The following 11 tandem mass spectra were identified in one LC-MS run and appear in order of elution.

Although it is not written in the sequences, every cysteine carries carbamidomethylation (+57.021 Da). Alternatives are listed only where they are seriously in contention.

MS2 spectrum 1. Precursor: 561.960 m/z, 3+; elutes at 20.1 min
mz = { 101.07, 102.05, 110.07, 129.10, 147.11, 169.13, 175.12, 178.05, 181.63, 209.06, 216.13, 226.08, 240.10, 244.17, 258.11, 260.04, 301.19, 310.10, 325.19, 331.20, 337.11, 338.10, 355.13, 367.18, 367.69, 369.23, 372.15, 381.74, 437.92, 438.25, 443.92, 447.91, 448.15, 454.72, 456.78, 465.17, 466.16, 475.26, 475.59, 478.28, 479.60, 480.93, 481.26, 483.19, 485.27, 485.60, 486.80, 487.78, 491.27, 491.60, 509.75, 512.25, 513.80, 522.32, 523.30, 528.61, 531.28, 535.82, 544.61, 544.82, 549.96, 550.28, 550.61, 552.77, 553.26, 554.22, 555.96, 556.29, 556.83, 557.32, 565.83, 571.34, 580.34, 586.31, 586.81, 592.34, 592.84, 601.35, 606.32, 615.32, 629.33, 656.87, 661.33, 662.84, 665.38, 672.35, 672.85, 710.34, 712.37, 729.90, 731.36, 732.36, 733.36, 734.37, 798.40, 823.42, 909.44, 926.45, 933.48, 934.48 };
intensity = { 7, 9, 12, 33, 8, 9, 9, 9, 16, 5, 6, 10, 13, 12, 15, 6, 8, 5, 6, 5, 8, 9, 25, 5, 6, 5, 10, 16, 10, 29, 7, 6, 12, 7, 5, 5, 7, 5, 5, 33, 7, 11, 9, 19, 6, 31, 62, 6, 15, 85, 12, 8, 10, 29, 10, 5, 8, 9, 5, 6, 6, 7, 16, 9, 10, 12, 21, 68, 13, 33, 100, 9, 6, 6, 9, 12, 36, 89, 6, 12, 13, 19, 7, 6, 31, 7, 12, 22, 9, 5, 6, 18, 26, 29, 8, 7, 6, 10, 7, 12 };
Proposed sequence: [Gln->pyro-Glu]-QNEQASAPPPRRPPR
Est. probability: 0.99
Also possible: none in contention
Share of listed intensity explained: 49%
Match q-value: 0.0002
Protein's organism: Mus musculus
Peak annotations:
565.83  y10++
601.35  y11++
556.29  prec-NH3+++
486.80  y8++
592.84  y11-NH3++
557.32  y10-NH3++
478.28  y8-NH3++
665.38  y12++
522.32  y9++
355.13  b3+
555.96  prec-H2O+++
656.87  y12-NH3++
483.19  b4+
258.11  EQ internal
240.10  EQ-H2O internal
556.83  y10-H2O++
592.34  y11-H2O++
554.22  b5+
513.80  y9-NH3++
226.08  b2+
372.15  NEQ internal
102.05  imm. E
338.10  b3-NH3+
175.12  y1+
337.11  b3-H2O+
101.07  imm. Q
443.92  y12+++
466.16  b4-NH3+
729.90  y13++
465.17  b4-H2O+
209.06  b2-NH3+
369.23  y3+

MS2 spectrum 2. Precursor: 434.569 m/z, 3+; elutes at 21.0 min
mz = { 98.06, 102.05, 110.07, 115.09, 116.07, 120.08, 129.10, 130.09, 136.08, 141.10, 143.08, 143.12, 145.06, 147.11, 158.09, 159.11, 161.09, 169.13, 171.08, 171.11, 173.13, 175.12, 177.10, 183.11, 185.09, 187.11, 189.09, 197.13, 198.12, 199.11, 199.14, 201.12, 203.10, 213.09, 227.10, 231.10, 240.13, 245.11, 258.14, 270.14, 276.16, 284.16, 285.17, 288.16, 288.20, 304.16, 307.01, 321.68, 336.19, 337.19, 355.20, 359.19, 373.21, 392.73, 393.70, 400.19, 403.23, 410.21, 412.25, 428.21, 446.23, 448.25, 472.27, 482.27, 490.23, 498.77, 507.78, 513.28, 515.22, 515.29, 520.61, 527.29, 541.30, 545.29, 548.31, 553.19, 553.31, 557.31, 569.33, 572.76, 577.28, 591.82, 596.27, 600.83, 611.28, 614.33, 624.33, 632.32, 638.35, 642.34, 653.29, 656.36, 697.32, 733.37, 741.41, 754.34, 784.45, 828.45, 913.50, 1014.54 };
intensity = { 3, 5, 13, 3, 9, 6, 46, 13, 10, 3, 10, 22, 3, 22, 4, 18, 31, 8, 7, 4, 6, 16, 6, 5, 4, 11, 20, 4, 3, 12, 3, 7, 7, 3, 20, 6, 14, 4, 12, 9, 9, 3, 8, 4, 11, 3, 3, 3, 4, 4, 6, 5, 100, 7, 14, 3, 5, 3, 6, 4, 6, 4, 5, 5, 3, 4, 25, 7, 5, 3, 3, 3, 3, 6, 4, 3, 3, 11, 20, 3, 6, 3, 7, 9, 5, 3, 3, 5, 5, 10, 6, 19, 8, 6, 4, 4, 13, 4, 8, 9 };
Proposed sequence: TSVTEKSPVPEK
Est. probability: 0.99
Also possible: none in contention
Share of listed intensity explained: 63%
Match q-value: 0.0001
Protein's organism: Mus musculus
Peak annotations:
373.21  y3+
129.10  y1-H2O+
161.09  a2+
507.78  y9++
147.11  y1+
189.09  b2+
569.33  y5+
227.10  PE internal
656.36  y6+
130.09  y1-NH3+
784.45  y7+
258.14  y2-H2O+
199.11  PE-CO internal
557.31  y10++
187.11  y3++
600.83  y11++
1014.54  y9+
276.16  y2+
270.14  b3-H2O+
913.50  y8+
285.17  y5++
169.13  PV-CO internal
392.73  y7++
201.12  VT internal
171.08  b2-H2O+
203.10  TE-CO internal
355.20  y3-H2O+
412.25  KSPV internal
231.10  TE internal
446.23  TEKS internal
173.13  VT-CO internal
733.37  b7+
359.19  TEK internal
472.27  y4+
638.35  y6-H2O+
183.11  VT-H2O internal
102.05  imm. E
448.25  y8-H2O++
548.31  y10-H2O++
185.09  SP internal
498.77  y9-H2O++
197.13  PV internal
288.16  b3+
591.82  y11-H2O++
284.16  SPV internal
213.09  TE-H2O internal

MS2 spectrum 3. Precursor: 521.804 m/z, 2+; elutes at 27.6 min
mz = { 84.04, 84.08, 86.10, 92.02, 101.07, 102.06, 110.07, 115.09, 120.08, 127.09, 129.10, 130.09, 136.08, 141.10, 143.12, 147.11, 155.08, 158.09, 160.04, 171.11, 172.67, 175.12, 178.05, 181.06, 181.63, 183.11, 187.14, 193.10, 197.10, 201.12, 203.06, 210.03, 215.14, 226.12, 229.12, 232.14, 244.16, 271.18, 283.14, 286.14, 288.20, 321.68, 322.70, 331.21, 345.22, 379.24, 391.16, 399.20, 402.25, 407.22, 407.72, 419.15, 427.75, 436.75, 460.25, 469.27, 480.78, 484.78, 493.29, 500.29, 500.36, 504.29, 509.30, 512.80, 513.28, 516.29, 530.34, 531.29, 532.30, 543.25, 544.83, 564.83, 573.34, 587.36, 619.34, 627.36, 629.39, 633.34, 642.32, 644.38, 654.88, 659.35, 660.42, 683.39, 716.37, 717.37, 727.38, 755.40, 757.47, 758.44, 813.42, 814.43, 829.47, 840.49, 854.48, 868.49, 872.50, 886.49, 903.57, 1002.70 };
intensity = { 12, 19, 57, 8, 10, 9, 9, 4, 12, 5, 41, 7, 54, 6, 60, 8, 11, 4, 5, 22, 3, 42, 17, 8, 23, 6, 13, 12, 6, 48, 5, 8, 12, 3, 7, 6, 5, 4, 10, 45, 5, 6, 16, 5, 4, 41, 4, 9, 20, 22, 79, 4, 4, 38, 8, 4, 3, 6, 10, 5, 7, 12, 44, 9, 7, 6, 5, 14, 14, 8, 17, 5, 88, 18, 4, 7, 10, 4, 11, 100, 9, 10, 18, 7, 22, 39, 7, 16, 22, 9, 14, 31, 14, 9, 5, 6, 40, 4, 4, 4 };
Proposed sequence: GLDLGGKGGIR
Est. probability: 0.99
Also possible: none in contention
Share of listed intensity explained: 39%
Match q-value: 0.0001
Protein's organism: Mus musculus
Peak annotations:
644.38  y7+
143.12  a2+
86.10  imm. L/I
286.14  b3+
175.12  y1+
379.24  y8++
872.50  y9+
436.75  y9++
757.47  y8+
171.11  b2+
402.25  y4+
84.08  imm. K-NH3
587.36  y6+
322.70  y7++
755.40  b9+
493.29  y10++
512.80  prec-H2O++
627.36  y7-NH3+
484.78  y10-NH3++
868.49  b10+
854.48  y9-H2O+
530.34  y5+
288.20  y2+
271.18  y2-NH3+
158.09  y1-NH3+
427.75  y9-H2O++
345.22  y3+
Probable co-eluting peptide: DLPGQAEVGR (2+), giving b2+ 229.12, y2+ 232.14, y3+ 331.21, y4+ 460.25, y5+ 531.29, y6+ 659.35, y7+ 716.37, y8+ 813.42

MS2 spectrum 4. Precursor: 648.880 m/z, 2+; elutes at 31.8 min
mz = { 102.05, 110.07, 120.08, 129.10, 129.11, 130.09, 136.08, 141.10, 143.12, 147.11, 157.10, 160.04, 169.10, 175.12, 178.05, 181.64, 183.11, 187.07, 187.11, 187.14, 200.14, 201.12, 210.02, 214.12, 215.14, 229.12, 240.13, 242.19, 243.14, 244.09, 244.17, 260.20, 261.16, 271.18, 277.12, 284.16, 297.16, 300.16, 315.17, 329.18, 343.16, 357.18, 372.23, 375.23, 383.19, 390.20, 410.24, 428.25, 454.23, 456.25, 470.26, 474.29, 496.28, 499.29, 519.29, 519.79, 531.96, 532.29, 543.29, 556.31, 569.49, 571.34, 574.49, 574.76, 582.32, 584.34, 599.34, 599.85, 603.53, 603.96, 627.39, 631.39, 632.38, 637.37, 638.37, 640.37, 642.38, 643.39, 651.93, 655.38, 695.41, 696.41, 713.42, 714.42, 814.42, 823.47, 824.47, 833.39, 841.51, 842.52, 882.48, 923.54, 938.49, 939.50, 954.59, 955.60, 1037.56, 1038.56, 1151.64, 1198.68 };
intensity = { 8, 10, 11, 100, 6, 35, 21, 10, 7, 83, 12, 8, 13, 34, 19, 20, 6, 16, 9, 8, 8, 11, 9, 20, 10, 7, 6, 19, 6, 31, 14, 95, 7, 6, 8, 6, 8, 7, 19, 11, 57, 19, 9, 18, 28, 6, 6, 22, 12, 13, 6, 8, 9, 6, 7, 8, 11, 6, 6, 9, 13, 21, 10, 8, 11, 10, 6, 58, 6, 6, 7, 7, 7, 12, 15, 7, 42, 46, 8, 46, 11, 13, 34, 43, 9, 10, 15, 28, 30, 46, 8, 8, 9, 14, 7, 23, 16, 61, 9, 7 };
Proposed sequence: VGGEIKAPAVDIK
Est. probability: 0.99
Also possible: none in contention
Share of listed intensity explained: 49%
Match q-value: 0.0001
Protein's organism: Mus musculus
Peak annotations:
129.10  a2+
260.20  y2+
147.11  y1+
343.16  b4+
655.38  b7+
642.38  y6+
130.09  y1-NH3+
713.42  y7+
244.09  GGE internal
841.51  y8+
383.19  PAVD internal
428.25  a5+
214.12  b3+
242.19  y2-H2O+
315.17  a4+
357.18  GGEI internal
375.23  y3+
1037.56  b11+
456.25  b5+
157.10  b2+
637.37  b7-H2O+
695.41  y7-H2O+
823.47  b9+
584.34  b6+
496.28  PAVDI internal
102.05  imm. E
474.29  y4+
954.59  y9+
627.39  a7+
640.37  prec-NH3++
300.16  GEI internal
599.34  y12++
240.13  APA internal
284.16  b6-NH3++

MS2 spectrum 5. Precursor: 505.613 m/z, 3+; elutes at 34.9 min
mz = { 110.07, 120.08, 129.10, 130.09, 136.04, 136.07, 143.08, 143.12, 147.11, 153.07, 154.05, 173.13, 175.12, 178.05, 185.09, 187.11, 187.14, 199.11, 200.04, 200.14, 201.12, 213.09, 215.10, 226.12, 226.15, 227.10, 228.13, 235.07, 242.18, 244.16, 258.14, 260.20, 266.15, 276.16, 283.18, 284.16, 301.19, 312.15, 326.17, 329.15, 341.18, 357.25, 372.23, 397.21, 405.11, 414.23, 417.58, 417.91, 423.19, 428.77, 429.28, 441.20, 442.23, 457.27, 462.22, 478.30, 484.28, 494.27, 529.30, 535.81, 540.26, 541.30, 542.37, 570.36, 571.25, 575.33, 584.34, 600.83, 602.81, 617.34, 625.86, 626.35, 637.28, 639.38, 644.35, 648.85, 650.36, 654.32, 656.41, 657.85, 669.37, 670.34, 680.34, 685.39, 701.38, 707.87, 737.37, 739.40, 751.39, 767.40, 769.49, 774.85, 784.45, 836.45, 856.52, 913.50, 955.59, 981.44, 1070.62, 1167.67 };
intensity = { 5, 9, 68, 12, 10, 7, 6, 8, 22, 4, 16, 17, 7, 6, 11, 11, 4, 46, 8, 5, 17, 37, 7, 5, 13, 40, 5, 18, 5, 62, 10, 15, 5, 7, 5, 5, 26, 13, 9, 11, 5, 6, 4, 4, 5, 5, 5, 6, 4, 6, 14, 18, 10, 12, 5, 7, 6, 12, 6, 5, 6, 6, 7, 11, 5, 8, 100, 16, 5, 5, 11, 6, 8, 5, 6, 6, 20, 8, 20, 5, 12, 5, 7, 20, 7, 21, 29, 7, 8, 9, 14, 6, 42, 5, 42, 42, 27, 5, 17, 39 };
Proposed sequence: ISM[Oxidation]PDVSLNLKGPK
Est. probability: 0.99
Also possible: none in contention
Share of listed intensity explained: 45%
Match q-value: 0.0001
Protein's organism: Mus musculus
Peak annotations:
584.34  y11++
129.10  y1-H2O+
244.16  y2+
856.52  y8+
1167.67  y11+
955.59  y9+
301.19  y3+
147.11  y1+
656.41  y6+
1070.62  y10+
173.13  a2+
201.12  b2+
429.28  y4+
769.49  y7+
226.15  y2-H2O+
312.15  PDV internal
130.09  y1-NH3+
669.37  y13-CH4SO++
625.86  y12-CH4SO++
575.33  y11-H2O++
542.37  y5+
701.38  y13++
478.30  y9++
484.28  prec-CH4SO+++
428.77  y8++
648.85  y12-H2O++
657.85  y12++
535.81  y10++
283.18  y3-H2O+
284.16  y3-NH3+
639.38  y6-NH3+
414.23  VSLN internal

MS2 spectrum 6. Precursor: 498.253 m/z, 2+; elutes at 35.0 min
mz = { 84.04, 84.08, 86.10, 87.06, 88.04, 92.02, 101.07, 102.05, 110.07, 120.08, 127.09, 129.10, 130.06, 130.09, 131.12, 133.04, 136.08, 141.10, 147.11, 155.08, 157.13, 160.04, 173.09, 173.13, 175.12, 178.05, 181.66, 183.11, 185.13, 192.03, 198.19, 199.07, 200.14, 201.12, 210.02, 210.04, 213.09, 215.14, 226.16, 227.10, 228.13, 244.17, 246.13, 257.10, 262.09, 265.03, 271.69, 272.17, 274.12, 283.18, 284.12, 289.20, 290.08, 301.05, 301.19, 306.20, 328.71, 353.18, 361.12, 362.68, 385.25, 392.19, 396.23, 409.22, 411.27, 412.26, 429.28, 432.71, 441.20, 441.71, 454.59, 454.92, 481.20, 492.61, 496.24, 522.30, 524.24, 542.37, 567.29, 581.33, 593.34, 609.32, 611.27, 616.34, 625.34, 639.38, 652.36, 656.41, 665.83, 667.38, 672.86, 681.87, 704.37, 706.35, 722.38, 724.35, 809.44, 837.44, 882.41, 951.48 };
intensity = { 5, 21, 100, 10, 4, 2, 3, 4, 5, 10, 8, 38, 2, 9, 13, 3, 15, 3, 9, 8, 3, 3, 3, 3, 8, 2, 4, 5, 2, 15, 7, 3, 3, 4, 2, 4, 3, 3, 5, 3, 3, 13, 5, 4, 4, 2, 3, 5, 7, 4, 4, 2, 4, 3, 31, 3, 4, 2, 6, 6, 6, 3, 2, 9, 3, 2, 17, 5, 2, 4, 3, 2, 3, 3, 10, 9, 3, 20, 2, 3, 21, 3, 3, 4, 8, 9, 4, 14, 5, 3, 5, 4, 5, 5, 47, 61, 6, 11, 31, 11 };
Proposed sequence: ICEALFSR
Est. probability: 0.99
Also possible: none in contention
Share of listed intensity explained: 34%
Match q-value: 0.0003
Protein's organism: Mus musculus
Peak annotations:
86.10  imm. L/I
722.38  y6+
882.41  y7+
593.34  y5+
120.08  imm. F
522.30  y4+
409.22  y3+
175.12  y1+
274.12  b2+
361.12  CEA internal
432.71  y7-H2O++
84.04  imm. E-H2O
704.37  y6-H2O+
246.13  a2+
441.71  y7++
102.05  imm. E
133.04  imm. C(cam)
392.19  y3-NH3+
353.18  y6-NH3++

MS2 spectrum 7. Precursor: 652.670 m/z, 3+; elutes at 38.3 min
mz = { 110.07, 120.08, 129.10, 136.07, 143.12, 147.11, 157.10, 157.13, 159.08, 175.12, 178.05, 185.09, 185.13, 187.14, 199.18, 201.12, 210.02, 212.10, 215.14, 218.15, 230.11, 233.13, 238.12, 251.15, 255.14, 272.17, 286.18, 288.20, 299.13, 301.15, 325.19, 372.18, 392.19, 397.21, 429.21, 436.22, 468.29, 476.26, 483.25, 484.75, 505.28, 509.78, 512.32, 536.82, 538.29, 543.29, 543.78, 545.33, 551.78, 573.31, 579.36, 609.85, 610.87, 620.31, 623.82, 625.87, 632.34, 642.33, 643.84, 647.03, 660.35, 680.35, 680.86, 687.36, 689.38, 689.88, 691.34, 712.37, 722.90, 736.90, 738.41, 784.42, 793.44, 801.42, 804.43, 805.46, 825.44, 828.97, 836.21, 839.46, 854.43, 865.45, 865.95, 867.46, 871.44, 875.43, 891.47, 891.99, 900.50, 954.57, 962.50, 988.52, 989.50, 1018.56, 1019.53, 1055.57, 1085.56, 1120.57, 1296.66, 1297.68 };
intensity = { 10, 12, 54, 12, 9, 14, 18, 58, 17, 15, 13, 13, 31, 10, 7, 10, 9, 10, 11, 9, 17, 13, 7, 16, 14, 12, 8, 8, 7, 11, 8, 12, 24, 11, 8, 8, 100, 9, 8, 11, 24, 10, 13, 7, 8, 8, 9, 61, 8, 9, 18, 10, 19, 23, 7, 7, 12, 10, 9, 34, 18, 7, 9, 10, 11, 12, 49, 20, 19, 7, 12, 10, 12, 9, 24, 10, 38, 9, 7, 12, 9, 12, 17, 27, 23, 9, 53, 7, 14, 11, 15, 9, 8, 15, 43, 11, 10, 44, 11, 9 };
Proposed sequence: SPPQHIPNPYLEDPVPR
Est. probability: 0.99
Also possible: none in contention
Share of listed intensity explained: 26%
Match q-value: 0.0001
Protein's organism: Mus musculus
Peak annotations:
468.29  y4+
825.44  y7+
392.19  b4-H2O+
871.44  b8+
712.37  y6+
157.10  a2+
660.35  b6+
175.12  y1+
255.14  y2-NH3+
185.09  b2+
272.17  y2+
136.07  imm. Y
484.75  b9++
1296.66  y11+
110.07  imm. H
1085.56  y9+
642.33  b6-H2O+
476.26  PQHI internal
988.52  y8+
854.43  b8-NH3+
573.31  PPQHI internal
325.19  IPN internal
543.29  y9++
436.22  b8++
Probable co-eluting peptide: RLLEPEEPGLSRPPLPR (3+), giving b4+ 512.32, y5+ 579.36, b6+ 738.41, b7+ 867.46

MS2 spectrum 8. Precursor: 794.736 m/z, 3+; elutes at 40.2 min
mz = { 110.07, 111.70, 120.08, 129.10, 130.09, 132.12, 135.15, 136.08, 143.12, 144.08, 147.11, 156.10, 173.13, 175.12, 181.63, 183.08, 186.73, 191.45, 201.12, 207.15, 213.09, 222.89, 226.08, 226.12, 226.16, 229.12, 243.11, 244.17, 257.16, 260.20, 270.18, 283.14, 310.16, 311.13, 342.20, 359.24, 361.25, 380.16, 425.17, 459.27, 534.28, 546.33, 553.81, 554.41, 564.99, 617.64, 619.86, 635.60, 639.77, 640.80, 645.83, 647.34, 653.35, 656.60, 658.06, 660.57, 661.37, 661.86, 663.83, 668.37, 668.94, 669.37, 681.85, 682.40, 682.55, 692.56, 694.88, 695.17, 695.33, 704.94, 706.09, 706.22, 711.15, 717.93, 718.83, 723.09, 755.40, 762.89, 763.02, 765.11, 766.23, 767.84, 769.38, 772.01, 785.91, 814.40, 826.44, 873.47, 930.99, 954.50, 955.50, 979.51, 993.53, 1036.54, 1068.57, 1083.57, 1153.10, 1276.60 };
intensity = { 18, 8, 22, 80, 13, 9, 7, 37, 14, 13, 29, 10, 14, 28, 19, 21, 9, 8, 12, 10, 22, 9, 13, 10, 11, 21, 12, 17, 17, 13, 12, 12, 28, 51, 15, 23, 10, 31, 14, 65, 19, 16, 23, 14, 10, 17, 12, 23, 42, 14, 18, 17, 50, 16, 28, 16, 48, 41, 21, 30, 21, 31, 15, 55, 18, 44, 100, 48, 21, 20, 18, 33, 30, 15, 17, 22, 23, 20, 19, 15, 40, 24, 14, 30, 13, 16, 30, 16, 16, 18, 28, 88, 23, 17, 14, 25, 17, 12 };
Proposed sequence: [Gln->pyro-Glu]-QAQNPDEGPKLDLGFKDGQTIK
Est. probability: 0.99
Also possible: none in contention
Share of listed intensity explained: 22%
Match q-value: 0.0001
Protein's organism: Mus musculus
Peak annotations:
979.51  y18++
129.10  y1-H2O+
311.13  b3+
147.11  y1+
553.81  y10++
993.53  y9+
120.08  imm. F
183.08  b2+
695.33  b13++
1036.54  y19++
930.99  y17++
546.33  y5+
873.47  y16++
425.17  b4+
130.09  y1-NH3+
260.20  y2+
283.14  a3+
1276.60  b12+
361.25  y3+

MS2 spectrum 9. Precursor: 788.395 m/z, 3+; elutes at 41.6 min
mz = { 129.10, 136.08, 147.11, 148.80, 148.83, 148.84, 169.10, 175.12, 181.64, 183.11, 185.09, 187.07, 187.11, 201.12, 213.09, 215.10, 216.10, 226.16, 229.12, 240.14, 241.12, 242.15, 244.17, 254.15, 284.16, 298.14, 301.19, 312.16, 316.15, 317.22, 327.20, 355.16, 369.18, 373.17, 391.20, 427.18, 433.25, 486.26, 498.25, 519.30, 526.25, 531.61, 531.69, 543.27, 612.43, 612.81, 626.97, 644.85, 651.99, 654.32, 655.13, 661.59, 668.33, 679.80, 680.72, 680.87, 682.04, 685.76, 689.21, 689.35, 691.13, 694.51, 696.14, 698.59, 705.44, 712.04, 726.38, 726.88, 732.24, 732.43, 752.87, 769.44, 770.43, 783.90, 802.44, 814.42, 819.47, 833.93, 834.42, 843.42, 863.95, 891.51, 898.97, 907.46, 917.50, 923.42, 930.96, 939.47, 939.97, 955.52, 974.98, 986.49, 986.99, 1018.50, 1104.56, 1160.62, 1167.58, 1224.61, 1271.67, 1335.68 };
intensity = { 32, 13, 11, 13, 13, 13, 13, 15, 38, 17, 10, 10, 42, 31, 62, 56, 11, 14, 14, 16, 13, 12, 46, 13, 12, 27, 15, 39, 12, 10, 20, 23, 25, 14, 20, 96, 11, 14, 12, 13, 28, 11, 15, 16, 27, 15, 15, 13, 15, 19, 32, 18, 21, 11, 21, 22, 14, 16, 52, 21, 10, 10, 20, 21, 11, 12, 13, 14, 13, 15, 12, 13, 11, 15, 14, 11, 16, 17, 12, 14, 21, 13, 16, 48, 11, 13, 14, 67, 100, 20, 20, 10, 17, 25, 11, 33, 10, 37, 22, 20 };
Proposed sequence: VDISAPDVDVQGPDWHLKM[Oxidation]PK
Est. probability: 0.99
Also possible: none in contention
Share of listed intensity explained: 46%
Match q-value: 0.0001
Protein's organism: Mus musculus
Peak annotations:
939.97  y16++ iso1
427.18  PDVD internal
939.47  y16++
215.10  b2+
907.46  y16-CH4SO++
244.17  y2+
187.11  a2+
312.16  PDV internal
1224.61  y10+
1160.62  y10-CH4SO+
129.10  y1-H2O+
526.25  PDVDV internal
298.14  DIS-H2O internal
1018.50  y18++
668.33  y11-NH3++
391.20  y3+
955.52  y7+
327.20  y3-CH4SO+
974.98  y17++
654.32  PDVDVQ internal
986.99  b18++
612.81  y10++
783.90  y13++
226.16  y2-H2O+
930.96  y16-NH3++
486.26  b5+
769.44  y6+
519.30  y4+
726.38  y12++
316.15  DIS internal
147.11  y1+
705.44  y6-CH4SO+

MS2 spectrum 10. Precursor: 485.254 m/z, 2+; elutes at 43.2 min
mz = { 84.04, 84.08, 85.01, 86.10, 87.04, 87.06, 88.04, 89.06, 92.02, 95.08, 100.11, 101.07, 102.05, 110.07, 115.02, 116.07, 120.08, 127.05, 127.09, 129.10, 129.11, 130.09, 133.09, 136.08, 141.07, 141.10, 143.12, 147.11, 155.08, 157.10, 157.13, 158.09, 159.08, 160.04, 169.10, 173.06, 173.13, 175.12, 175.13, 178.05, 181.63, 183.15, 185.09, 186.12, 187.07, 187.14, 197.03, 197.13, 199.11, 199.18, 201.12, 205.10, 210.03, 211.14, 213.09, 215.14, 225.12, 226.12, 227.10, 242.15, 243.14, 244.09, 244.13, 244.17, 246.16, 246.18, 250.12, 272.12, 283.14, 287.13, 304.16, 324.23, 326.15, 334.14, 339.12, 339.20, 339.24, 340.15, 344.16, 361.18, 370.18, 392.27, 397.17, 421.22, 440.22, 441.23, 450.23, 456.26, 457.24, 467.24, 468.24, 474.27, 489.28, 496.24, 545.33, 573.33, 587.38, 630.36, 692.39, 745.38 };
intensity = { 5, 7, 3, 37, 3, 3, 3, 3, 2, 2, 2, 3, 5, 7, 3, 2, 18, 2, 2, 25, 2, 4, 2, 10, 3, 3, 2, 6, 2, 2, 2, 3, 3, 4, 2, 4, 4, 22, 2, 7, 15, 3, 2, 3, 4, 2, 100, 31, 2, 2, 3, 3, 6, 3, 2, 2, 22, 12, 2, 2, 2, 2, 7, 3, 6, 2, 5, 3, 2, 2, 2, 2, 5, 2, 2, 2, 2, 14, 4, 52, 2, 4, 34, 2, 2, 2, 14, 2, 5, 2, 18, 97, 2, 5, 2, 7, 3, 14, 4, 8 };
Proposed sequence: [Gln->pyro-Glu]-QLDGVLGER
Est. probability: 0.99
Also possible: none in contention
Share of listed intensity explained: 55%
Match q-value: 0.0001
Protein's organism: Mus musculus
Peak annotations:
474.27  y4+
361.18  y3+
86.10  imm. L/I
397.17  b4+
197.13  a2+
129.10  GV-CO internal
225.12  b2+
175.12  y1+
468.24  a5+
630.36  y6+
340.15  b3+
745.38  y7+
573.33  y5+
84.04  a1+
457.24  y4-NH3+
102.05  imm. E
496.24  b5+
173.06  DG internal
344.16  y3-NH3+
187.07  GE internal
159.08  GE-CO internal
101.07  imm. Q
158.09  y1-NH3+
88.04  imm. D
272.12  DGV internal
129.11  imm. R
304.16  y2+
157.10  GV internal
456.26  y4-H2O+
287.13  y2-NH3+

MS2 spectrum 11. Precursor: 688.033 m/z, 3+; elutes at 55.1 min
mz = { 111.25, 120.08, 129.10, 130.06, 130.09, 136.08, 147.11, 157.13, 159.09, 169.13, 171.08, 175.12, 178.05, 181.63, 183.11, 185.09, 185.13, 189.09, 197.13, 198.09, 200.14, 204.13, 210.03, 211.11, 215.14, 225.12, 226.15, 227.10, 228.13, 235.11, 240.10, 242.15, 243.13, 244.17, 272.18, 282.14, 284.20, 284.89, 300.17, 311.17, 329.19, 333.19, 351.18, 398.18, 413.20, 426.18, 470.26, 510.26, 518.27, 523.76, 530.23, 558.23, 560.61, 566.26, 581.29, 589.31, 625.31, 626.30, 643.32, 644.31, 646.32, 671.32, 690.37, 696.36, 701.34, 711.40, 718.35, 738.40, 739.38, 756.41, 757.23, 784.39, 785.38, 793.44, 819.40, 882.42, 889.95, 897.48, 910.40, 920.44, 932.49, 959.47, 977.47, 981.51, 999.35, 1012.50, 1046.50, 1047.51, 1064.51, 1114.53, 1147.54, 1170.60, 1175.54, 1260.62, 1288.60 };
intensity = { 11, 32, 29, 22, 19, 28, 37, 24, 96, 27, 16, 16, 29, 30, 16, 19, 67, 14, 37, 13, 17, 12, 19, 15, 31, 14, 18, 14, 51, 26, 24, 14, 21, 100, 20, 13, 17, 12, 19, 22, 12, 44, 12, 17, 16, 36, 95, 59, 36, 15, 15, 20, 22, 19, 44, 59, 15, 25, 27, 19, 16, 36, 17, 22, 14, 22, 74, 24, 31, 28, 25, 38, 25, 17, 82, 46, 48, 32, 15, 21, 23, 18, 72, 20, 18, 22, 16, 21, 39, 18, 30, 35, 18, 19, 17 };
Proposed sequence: LAVPPSLDVSADWLQPEPK
Est. probability: 0.99
Also possible: none in contention
Share of listed intensity explained: 30%
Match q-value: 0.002
Protein's organism: Mus musculus
Peak annotations:
244.17  y2+
159.09  imm. W
470.26  y4+
185.13  b2+
510.26  PPSLD internal
889.95  y16++
581.29  y5-NH3+
784.39  y14-NH3++
147.11  y1+
897.48  y7+
129.10  y1-H2O+
157.13  a2+
711.40  y6+
1012.50  y8+
130.09  y1-NH3+
226.15  y2-H2O+
284.20  b3+
793.44  b8+
413.20  PSLD internal
282.14  PPS internal

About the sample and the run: The origin of the sample is Mus musculus. Conditions of this sample: material: keratinocytes; genotype: Cre-inducible TurboID-MAP3K1 transgenic. Proteolysis: trypsin. Note that the data were acquired on Orbitrap Eclipse with HCD fragmentation.